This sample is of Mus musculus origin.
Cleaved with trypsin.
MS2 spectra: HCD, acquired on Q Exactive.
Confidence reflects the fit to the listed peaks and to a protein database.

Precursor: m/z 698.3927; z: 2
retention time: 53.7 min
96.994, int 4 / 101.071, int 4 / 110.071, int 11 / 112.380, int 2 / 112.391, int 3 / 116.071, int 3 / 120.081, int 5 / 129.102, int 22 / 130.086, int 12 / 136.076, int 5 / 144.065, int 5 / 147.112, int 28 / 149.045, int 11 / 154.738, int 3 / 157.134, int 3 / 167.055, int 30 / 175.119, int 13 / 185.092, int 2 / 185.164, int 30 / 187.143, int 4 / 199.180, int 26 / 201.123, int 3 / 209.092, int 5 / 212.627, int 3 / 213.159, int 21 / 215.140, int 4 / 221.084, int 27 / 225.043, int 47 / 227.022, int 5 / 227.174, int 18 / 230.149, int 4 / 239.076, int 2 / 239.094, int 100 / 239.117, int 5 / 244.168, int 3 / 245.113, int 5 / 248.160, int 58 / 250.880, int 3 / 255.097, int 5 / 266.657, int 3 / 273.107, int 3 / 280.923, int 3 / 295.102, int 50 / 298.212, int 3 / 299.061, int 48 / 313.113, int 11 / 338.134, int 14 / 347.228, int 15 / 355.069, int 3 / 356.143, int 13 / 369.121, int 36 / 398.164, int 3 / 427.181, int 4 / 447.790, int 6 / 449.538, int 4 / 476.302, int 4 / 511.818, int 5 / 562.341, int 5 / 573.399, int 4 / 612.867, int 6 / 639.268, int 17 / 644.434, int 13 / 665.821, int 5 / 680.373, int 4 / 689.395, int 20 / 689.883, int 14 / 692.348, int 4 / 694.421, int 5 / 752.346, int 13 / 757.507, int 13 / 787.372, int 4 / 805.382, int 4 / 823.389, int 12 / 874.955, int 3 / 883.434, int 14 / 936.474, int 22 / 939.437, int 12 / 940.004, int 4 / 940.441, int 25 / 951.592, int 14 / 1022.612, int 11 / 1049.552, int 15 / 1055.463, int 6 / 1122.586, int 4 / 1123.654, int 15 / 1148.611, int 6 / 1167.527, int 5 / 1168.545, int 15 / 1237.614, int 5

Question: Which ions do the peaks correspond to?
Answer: {"y(2)": 248.160, "y(1)": 147.112, "b(9)": 936.474, "y(1)-H2O": 129.102, "p-H2O 2+": 689.395, "b(6)": 639.268, "y(3)": 347.228, "b(10)": 1049.552, "p-NH3 2+": 689.883, "y(9)": 951.592, "b(3)-H2O": 356.143, "y(6)": 644.434, "y(7)": 757.507, "b(7)": 752.346, "b(8)": 823.389, "y(1)-NH3": 130.086, "y(10)": 1022.612, "H immonium": 110.071, "y(12) 2+": 612.867, "b(11)": 1148.611, "y(8) 2+": 447.790, "b(2)-H2O": 255.097, "a(2)": 245.113, "y(10) 2+": 511.818, "a(1)": 144.065, "y(11) 2+": 562.341, "b(8)-H2O": 805.382, "y(2)-H2O": 230.149, "b(4)-H2O": 427.181, "y(5)": 573.399, "y(9) 2+": 476.302, "internal LAL": 298.212, "b(2)": 273.107}

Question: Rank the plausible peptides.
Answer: [Acetyl]-ETTAGHLALLVTK
Match confidence: 0.85